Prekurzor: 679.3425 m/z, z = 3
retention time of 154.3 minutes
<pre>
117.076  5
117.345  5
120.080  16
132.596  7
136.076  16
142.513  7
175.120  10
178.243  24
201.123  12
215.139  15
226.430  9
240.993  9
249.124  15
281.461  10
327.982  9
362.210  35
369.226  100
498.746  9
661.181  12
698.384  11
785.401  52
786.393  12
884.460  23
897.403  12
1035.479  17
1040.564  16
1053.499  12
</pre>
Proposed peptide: YEQDITFVGVVGMLDPPR (fairly confident)
Modified residues: none
Chemical formula: C92H142N22O28S
Theoretical neutral mass: 2035.0085 Da
Share of listed intensity explained: 66%
Backbone bonds with an ion: 6 of 17
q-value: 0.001
Protein: Calcium-transporting ATPase (sca-1, G5EEK8)
Taxon: Caenorhabditis elegans
Precursor neutral mass: 2035.006 Da
Order not shown by the fragments: Y1-F7, G12-D15
Explained peaks: 175.120 is y1, 369.226 is y3, 785.401 is y7, 1040.564 is y10, 897.403 is b7, 1053.499 is b9, 1035.479 is b9-H2O, 215.139 is internal IT, 249.124 is internal TF, 362.210 is internal ITF, 120.080 is imm. F, 136.076 is imm. Y

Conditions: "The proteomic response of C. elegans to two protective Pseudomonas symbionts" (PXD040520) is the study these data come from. This one is from Caenorhabditis elegans. Recorded for this sample: material: whole body; genotype: wild type; treatment: Escherichia coli OP50 (control); time: 12 h post L4 (young adult); medium: peptone-free medium plates. The digest was prepared with trypsin. Instrument: Orbitrap Fusion Lumos; fragmentation: HCD.